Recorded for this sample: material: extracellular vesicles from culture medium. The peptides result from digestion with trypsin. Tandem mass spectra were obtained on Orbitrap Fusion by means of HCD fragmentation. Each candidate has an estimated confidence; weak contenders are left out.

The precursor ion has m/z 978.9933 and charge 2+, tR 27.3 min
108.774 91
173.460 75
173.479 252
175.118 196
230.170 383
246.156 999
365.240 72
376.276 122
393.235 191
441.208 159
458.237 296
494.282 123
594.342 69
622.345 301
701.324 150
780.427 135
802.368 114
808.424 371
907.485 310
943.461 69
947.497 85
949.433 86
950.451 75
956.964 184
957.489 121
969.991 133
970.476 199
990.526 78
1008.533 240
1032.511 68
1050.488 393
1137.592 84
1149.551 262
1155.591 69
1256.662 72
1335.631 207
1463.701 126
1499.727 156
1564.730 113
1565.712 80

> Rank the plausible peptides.
1. (tmt)-YTQWVTFTGGEPDAR (90%)

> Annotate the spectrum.
175.118: y1 | 230.170: cleaved tag | 246.156: y2 | 365.240: a1 | 393.235: b1 | 441.208: y4-17 | 458.237: y4 | 494.282: b2 | 594.342: a3 | 622.345: b3 | 701.324: y7 | 780.427: a4 | 802.368: y8 | 808.424: b4 | 907.485: b5 | 949.433: y9 | 969.991: p-18(2+) | 970.476: p-17(2+) | 990.526: b6-18 | 1008.533: b6 | 1050.488: y10 | 1137.592: b7-18 | 1149.551: y11 | 1155.591: b7 | 1256.662: b8 | 1335.631: y12 | 1463.701: y13 | 1499.727: b11 | 1564.730: y14

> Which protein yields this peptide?
SRCR domain-containing protein (CHLRE_10g458900v5, A0A2K3DBQ8), residues 378 to 392.

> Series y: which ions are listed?
y1, y2, y4, y7, y8, y9, y10, y11, y12, y13 and y14.

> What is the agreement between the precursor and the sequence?
A theoretical m/z of 978.9863 puts the error at +7.2 ppm.